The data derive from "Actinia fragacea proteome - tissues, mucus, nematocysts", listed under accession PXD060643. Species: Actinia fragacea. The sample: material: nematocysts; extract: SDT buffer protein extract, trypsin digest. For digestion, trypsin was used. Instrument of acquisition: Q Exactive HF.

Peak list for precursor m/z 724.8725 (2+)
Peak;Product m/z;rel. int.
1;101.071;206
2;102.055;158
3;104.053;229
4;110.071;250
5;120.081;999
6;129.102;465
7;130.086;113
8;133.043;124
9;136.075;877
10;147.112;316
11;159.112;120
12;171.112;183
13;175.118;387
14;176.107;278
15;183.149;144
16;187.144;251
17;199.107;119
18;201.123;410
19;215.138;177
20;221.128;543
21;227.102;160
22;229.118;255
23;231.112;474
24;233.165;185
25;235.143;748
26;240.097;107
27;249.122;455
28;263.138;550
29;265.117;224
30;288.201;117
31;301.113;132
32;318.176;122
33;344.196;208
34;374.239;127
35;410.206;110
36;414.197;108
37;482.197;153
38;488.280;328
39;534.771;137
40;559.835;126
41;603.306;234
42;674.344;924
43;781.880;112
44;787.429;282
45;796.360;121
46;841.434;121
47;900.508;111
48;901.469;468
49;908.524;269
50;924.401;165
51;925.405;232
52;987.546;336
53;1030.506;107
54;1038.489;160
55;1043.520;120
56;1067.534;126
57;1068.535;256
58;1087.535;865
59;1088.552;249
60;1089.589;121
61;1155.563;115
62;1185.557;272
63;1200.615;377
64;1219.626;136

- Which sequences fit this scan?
  #1 FTLGENIADNGGLK (0.99)

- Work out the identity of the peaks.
  147.112 → y1
374.239 → y4
488.280 → y5
603.306 → y6
674.344 → y7
787.429 → y8
901.469 → y9
1030.506 → y10
1087.535 → y11
1200.615 → y12
249.122 → b2
129.102 → y1-H2O
130.086 → y1-NH3
231.112 → b2-H2O
344.196 → b3-H2O
221.128 → a2
301.113 → GEN internal
414.197 → LGEN internal
102.055 → E immonium
120.081 → F immonium

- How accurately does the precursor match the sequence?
  The calculated m/z comes out at 724.8726, for an error of -0.2 ppm.

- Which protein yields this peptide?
  Endothelin-converting enzyme homolog (LOC116296523, A0A6P8HYE3, Actinia tenebrosa), residues 433 to 446.